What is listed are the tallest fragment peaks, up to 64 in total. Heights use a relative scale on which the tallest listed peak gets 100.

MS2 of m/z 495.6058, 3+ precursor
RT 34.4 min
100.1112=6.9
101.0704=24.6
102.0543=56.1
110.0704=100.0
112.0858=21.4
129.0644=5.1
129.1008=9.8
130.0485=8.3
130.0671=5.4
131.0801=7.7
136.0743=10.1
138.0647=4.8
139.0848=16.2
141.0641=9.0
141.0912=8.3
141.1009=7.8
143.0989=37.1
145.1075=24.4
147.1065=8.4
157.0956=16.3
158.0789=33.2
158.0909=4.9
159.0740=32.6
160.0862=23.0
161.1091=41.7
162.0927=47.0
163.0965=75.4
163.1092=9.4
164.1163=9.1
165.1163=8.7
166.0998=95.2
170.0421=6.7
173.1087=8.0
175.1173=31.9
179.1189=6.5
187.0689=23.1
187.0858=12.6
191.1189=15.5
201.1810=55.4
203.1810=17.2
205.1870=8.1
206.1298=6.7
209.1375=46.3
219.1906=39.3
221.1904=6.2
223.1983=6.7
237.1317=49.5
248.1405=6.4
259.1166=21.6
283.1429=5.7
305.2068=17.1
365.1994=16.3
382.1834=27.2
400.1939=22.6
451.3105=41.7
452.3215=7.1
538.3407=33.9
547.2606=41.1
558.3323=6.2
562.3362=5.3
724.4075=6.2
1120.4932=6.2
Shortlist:
1. HVYFITGESK[iTRAQ8plex] [high]
Modifications: an iTRAQ 8-plex tag on K10
Calculated monoisotopic mass: 1483.7978 Da
Matched intensity: 33%
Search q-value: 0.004
Protein: Heat shock protein 83 (Hsp83, P02828)
Precursor neutral mass: 1483.796 Da
Residues the ladder does not order: H1-V2, I5-T6, G7-E8
Ions assigned:
ion	m/z
imm. E	102.0543
imm. H	110.0704
imm. Y	136.0743
a2	209.1375
b2	237.1317
intact tag	305.2068
b3-H2O	382.1834
b3	400.1939
y1	451.3105
y2	538.3407
b4	547.2606
y4	724.4075

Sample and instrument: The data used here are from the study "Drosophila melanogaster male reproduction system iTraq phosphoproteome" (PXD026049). The biological material was derived from Drosophila melanogaster. Sample conditions: material: male reproductive system (testis, accessory gland, ejaculatory duct, ejaculatory bulb); extract: TiO2 phosphopeptide enrichment; mixed conditions: Wolbachia wMel-infected and uninfected males, 3 replicates each. Cleaved with trypsin. MS instrument: Q Exactive HF | fragmentation: HCD.